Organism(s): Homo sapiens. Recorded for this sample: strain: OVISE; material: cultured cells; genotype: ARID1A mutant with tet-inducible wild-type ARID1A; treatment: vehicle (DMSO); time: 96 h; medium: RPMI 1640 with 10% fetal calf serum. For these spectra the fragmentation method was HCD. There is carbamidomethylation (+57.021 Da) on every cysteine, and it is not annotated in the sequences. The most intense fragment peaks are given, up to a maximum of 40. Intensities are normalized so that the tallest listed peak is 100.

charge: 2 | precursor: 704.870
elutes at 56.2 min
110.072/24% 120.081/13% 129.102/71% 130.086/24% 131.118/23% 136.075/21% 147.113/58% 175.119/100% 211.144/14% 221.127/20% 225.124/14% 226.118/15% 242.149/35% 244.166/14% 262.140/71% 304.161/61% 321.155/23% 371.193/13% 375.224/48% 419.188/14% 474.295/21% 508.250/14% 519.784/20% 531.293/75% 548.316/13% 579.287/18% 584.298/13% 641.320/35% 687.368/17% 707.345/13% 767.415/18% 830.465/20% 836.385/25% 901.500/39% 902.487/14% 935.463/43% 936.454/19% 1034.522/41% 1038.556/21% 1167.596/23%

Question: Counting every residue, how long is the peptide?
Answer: Peptide length = 12 residues.

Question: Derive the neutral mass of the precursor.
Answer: Evaluating 2 × (m/z − 1.00728) gives 1407.725 Da.

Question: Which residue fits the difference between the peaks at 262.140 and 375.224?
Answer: The observed gap, 113.084, agrees with the residue mass of leucine or isoleucine (L/I), 113.084.

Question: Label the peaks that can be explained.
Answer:
129.102 y1-H2O
262.140 y2
147.113 y1
375.224 y3
935.463 b8
1034.522 b9
901.500 y8
242.149 b2
836.385 b7
130.086 y1-NH3
110.072 Imm-H
1167.596 y10
474.295 y4
1038.556 y9
830.465 y7
519.784 y9(2+)
579.287 b5
508.250 b4
225.124 b2-NH3
707.345 b6
584.298 y10(2+)
371.193 b3

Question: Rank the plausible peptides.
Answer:
* LQEHAQEVVLDK (0.99)

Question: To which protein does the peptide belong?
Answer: Pumilio homolog 3 (PUM3, Q15397), residues 494 to 505.

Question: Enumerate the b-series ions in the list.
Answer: b2, b3, b4, b5, b6, b7, b8 and b9.

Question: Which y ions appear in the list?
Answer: y1, y2, y3, y4, y7, y8, y9 and y10.

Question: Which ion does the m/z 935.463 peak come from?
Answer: m/z 935.463 is labelled b8, which refers to the first 8 residues (LQEHAQEV), charge 1+.